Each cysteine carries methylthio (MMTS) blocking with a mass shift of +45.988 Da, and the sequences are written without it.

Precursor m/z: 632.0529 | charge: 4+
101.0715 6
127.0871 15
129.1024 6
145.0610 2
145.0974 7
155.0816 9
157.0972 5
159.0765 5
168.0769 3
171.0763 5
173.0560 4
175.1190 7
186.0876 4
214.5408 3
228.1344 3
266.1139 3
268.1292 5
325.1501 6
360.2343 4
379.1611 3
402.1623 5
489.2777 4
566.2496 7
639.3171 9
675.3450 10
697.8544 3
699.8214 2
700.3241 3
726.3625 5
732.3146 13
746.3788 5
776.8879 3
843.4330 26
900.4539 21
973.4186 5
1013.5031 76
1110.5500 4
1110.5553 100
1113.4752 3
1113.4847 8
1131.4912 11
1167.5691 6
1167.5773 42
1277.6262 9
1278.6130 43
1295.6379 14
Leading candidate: no reliable match

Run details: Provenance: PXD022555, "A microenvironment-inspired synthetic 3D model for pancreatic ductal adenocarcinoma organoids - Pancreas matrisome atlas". The biological source of the sample is Mus musculus. The sample: strain: C57BL/6; material: pancreas; health: normal; extract: extracellular matrix proteins. enzyme=trypsin. MS used: Q Exactive HF-X.